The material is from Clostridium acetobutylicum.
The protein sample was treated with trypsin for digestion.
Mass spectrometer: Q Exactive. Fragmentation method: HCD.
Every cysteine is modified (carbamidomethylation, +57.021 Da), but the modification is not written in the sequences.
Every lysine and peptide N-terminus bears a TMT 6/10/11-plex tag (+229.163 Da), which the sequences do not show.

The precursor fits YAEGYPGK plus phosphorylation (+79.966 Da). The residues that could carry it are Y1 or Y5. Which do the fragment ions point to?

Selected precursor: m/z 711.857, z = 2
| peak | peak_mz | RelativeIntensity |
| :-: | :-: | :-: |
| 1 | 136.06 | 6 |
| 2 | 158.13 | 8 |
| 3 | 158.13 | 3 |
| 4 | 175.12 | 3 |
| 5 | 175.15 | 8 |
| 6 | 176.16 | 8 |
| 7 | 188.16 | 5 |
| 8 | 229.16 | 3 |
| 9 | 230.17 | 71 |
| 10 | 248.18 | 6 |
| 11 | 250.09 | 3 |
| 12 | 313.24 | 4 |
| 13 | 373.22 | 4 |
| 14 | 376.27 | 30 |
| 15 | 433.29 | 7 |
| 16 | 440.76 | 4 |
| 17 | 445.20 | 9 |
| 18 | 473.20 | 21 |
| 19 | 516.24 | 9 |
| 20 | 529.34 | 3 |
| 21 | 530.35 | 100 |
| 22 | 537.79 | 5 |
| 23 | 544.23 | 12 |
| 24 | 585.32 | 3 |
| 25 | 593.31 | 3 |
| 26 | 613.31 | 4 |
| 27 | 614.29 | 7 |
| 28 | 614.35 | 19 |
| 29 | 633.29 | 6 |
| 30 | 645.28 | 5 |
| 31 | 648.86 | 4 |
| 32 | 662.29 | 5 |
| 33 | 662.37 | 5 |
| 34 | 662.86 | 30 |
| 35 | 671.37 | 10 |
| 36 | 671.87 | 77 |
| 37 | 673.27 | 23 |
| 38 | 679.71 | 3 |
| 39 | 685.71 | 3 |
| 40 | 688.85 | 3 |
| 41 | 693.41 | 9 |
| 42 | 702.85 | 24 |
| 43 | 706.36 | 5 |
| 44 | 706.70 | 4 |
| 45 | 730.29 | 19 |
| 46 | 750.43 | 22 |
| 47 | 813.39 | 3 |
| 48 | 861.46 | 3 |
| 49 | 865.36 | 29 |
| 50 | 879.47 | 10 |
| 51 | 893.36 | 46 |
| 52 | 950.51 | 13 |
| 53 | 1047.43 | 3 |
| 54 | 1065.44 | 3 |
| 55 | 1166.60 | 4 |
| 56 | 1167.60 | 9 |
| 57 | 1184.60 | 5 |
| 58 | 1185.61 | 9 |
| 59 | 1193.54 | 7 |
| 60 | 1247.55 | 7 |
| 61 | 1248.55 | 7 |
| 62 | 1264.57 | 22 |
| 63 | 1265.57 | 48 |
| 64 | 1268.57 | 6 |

Modification site Y1, peptide Y[Phospho]AEGYPGK. A fit to b_1 at 473.20, b_3 at 673.27 and y_5 at 750.43 is obtained with Y1 and not with Y5.

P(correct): 99%
Peak assignments: tag ion at 230.17, y_1 at 376.27, y_2 at 433.29, a_1 at 445.20, b_1 at 473.20, a_2 at 516.24, y_3 at 530.35, b_2 at 544.23, a_3 at 645.28, precursor-H3PO4++ at 662.86, b_3 at 673.27, y_4 at 693.41, precursor-H2O++ at 702.85, b_4 at 730.29, y_5 at 750.43, y_6-H2O at 861.46, a_5 at 865.36, y_6 at 879.47, b_5 at 893.36, y_7 at 950.51, b_7 at 1047.43